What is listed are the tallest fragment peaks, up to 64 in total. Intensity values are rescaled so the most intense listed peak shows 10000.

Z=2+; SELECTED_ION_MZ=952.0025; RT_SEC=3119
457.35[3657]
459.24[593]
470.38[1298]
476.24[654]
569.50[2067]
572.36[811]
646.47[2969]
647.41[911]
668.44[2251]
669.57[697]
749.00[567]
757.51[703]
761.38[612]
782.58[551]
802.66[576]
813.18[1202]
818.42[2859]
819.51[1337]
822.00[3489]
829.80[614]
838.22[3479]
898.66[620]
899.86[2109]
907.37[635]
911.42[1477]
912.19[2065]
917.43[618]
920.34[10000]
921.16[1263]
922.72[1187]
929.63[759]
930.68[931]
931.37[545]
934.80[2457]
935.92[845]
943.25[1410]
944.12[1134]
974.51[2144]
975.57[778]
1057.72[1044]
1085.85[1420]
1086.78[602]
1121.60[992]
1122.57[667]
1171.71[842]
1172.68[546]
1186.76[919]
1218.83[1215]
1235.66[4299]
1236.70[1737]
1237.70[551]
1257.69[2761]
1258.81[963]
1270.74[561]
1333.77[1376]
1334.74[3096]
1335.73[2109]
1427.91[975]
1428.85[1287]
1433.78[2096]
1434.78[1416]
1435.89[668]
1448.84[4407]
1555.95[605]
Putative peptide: IDKIVVNM[+15.9949]GVGDAVQNSK
Posterior probability: 0.99
Other contenders: none found
Modifications: oxidation on M8 | Mass error: +1.3 ppm | Intensity explained: 48% | Bond coverage: 12 of 17 | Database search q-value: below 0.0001 | Order not shown by the fragments: I1-D2, K3-I4, A13-V14, N16-K18
Explained peaks:
* 470.38 = b4
* 476.24 = y4
* 569.50 = b5
* 646.47 = y6
* 647.41 = y6 13C
* 668.44 = b6
* 669.57 = b6 13C
* 761.38 = y7
* 782.58 = b7
* 818.42 = y8
* 819.51 = y8 13C
* 838.22 = y16^2+
* 917.43 = y9
* 929.63 = b8
* 943.25 = p-H2O^2+
* 974.51 = y10
* 975.57 = y10 13C
* 1057.72 = a10
* 1121.60 = y11
* 1122.57 = y11 13C
* 1235.66 = y12
* 1236.70 = y12 13C
* 1257.69 = b12
* 1258.81 = b12 13C
* 1334.74 = y13
* 1335.73 = y13 13C
* 1427.91 = b14
* 1433.78 = y14
* 1434.78 = y14 13C
* 1555.95 = b15

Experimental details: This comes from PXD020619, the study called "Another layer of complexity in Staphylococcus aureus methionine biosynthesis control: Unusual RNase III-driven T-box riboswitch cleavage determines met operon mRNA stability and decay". Sampled organism(s): Staphylococcus aureus subsp. aureus str. Newman. Sample details: strain: Newman; material: cells; medium: chemically defined medium without methionine; treatment: methionine addition after methionine deprivation; dose: 10 mM methionine; time: 60 min after methionine addition; method: Orbitrap Elite, label-free. Proteins were cut into peptides with trypsin. Frag. method: CID. Fragment m/z values are accurate only to about 0.5.